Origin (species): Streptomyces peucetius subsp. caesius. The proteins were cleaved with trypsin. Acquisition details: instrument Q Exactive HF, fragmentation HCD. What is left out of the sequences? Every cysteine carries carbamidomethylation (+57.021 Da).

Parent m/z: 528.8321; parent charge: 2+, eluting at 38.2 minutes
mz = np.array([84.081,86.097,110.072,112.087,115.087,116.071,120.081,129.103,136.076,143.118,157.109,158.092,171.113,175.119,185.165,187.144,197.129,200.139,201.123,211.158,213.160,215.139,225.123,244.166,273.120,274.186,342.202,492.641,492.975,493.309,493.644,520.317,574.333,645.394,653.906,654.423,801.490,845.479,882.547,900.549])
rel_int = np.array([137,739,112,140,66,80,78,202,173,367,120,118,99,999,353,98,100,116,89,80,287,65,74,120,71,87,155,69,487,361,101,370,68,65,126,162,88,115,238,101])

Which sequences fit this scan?
RVVLSVLDR (99%)

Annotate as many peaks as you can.
86.097 -> imm L/I; 112.087 -> imm R-NH3; 157.109 -> y1-H2O; 158.092 -> y1-NH3; 175.119 -> y1; 273.120 -> y2-NH3; 520.317 -> precursor-NH3++; 654.423 -> b6; 801.490 -> y7; 882.547 -> b8; 900.549 -> y8

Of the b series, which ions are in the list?
b6 and b8.

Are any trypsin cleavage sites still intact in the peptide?
Yes, 1: after R1.